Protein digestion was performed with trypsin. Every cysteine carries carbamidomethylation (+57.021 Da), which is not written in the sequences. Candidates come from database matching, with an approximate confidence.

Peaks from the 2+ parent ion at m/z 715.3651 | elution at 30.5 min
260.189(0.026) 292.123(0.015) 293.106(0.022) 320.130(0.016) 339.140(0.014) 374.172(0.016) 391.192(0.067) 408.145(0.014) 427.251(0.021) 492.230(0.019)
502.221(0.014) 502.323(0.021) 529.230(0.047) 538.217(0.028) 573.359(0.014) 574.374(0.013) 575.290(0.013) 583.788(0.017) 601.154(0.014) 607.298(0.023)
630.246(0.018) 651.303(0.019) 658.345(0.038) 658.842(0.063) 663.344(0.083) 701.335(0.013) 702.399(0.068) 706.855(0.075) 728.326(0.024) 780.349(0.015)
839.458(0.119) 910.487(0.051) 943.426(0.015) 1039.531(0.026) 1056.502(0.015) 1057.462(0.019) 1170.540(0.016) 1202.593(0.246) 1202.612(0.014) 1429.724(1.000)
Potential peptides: {"NLYEAHEAEILK": 0.50, "NLYEAHEAELLK": 0.50}
These differ only by I and L, which have the same mass.
Measured neutral mass: 1428.716 Da
What each peak is (first sequence):
260.189(0.026)(unknown) 292.123(0.015)(unknown) 293.106(0.022)(unknown) 320.130(0.016)(unknown) 339.140(0.014)(unknown) 374.172(0.016)(b3-NH3) 391.192(0.067)(b3) 408.145(0.014)(unknown) 427.251(0.021)(internal AEIL) 492.230(0.019)(unknown)
502.221(0.014)(b4-H2O) 502.323(0.021)(y4) 529.230(0.047)(b9(2+)) 538.217(0.028)(unknown) 573.359(0.014)(y5) 574.374(0.013)(unknown) 575.290(0.013)(unknown) 583.788(0.017)(unknown) 601.154(0.014)(unknown) 607.298(0.023)(unknown)
630.246(0.018)(unknown) 651.303(0.019)(unknown) 658.345(0.038)(y11(2+)) 658.842(0.063)(unknown) 663.344(0.083)(unknown) 701.335(0.013)(unknown) 702.399(0.068)(y6) 706.855(0.075)(precursor-NH3(2+)) 728.326(0.024)(b6) 780.349(0.015)(unknown)
839.458(0.119)(y7) 910.487(0.051)(y8) 943.426(0.015)(unknown) 1039.531(0.026)(y9) 1056.502(0.015)(unknown) 1057.462(0.019)(b9) 1170.540(0.016)(b10) 1202.593(0.246)(unknown) 1202.612(0.014)(y10) 1429.724(1.000)(precursor)